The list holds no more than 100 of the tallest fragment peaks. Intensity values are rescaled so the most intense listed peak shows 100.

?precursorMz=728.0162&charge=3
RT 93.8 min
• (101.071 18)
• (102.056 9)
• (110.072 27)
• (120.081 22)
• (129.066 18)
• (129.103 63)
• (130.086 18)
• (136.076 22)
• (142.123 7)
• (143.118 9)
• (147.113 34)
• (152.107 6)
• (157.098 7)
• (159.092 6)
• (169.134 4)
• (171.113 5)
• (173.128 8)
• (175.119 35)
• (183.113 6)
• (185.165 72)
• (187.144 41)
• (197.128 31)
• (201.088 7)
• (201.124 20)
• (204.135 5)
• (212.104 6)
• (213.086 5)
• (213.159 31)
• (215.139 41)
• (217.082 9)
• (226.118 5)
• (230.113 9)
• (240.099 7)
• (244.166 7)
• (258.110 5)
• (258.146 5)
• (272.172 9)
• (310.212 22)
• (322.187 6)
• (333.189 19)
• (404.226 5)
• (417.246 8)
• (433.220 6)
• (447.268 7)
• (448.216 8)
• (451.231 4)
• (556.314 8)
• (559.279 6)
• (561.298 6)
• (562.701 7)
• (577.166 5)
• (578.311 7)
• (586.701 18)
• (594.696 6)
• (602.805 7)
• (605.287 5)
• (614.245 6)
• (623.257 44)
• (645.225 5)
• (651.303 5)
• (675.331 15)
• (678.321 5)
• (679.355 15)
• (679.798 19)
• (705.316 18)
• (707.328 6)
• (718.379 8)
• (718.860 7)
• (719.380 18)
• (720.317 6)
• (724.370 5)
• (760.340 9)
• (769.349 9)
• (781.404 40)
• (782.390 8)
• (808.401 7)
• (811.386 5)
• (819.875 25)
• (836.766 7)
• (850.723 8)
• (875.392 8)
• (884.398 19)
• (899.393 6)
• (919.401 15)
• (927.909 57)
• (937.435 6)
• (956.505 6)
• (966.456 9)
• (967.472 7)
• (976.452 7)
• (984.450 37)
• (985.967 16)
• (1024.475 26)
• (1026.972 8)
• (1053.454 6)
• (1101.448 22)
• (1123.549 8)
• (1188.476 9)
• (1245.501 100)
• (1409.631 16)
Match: LTLSETQNGDVSEETMGSRK [99%]
Elemental formula: C87H148N26O37S
Calculated monoisotopic mass: 2181.0219 Da
Protein match: ATP-dependent RNA helicase DDX18 (DDX18, Q9NVP1)
Taxon: Homo sapiens
Explained peaks: 129.103: y1-H2O | 927.909: y17++ | 187.144: a2 | 215.139: b2 | 984.450: y18++ | 147.113: y1 | 197.128: b2-H2O | 1024.475: y9 | 819.875: y15++ | 310.212: b3-H2O | 884.398: y16++ | 705.316: y13++ | 130.086: y1-NH3 | 101.071: imm(Q) | 1409.631: y13 | 679.355: y6 | 919.401: y17-NH3++ | 102.056: imm(E) | 769.349: y14++ | 760.340: y14-H2O++ | 875.392: y16-H2O++ | 1123.549: y10 | 447.268: y4 | 808.401: y7 | 578.311: y5 | 937.435: y8

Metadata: Species of origin: Homo sapiens. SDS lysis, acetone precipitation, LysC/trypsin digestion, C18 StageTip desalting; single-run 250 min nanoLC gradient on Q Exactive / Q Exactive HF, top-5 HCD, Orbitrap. The sample: material: cell line; strain: OVISE. Acquired with HCD fragmentation.